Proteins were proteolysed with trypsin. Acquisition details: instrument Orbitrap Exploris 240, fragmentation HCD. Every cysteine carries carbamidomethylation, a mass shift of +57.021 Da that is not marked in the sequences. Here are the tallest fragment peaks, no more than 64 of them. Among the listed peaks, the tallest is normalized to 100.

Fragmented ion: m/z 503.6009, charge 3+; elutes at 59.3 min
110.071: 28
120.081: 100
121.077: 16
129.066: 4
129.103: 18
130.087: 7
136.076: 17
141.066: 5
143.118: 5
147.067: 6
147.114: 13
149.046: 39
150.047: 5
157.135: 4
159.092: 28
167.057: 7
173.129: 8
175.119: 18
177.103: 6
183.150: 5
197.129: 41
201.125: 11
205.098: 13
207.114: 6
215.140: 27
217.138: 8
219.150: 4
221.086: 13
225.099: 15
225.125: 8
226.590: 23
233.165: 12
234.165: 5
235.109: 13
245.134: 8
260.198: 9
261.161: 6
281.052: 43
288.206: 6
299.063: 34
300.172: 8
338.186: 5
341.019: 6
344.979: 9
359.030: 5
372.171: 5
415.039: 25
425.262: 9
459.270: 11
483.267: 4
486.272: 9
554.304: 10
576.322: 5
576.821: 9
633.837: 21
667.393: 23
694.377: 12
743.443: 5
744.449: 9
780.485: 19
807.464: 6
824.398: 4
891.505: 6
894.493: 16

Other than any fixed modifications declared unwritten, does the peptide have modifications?
None to report.

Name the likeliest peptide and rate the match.
ELDFSHLLEHLR, confident, 99%

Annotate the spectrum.
110.07 is imm H | 120.08 is imm F | 175.12 is y1 | 215.14 is a2 | 225.13 is b2-H2O | 288.21 is y2 | 338.19 is internal-SHL | 425.26 is y3 | 459.27 is y7 2+ | 554.30 is y4 | 576.32 is y9 2+ | 633.84 is y10 2+ | 667.39 is y5 | 780.49 is y6 | 824.40 is b7-H2O

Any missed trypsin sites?
Count: 0.

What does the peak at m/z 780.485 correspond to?
Peak m/z 780.485 -> y6: the last 6 residues (LLEHLR), charge 1+.